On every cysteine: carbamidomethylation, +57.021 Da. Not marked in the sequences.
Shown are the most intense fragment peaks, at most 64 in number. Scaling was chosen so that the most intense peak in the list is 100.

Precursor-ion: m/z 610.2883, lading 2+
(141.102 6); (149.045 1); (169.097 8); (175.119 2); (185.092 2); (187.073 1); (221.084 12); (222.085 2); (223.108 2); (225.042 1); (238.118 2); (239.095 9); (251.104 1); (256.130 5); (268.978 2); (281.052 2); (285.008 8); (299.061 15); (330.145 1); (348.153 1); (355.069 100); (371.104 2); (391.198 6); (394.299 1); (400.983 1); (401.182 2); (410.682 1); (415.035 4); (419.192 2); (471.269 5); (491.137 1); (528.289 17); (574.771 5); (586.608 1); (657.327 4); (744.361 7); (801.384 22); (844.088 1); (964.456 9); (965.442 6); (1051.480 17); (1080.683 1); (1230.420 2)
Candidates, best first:
- APSYGSEGPAQR [0.99]
Formula: C51H78N16O19
Explained intensity: 40%
Protein match: Solute carrier family 12 member 8 (SLC12A8, A0AV02)
Position in protein: 438-449
Precursor neutral mass: 1218.562 Da
Order not fixed by the main ion series: P9-Q11
Annotation: 141.102 -> a2+, 169.097 -> b2+, 175.119 -> y1+, 238.118 -> b3-H2O+, 256.130 -> b3+, 330.145 -> internal PSY-H2O, 348.153 -> internal PSY, 391.198 -> a4+, 401.182 -> b4-H2O+, 419.192 -> b4+, 471.269 -> y4+, 528.289 -> y5+, 574.771 -> y11++, 657.327 -> y6+, 744.361 -> y7+, 801.384 -> y8+, 964.456 -> y9+, 1051.480 -> y10+

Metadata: The sample was prepared from Homo sapiens. For digestion, trypsin was used. Dissociation method: HCD.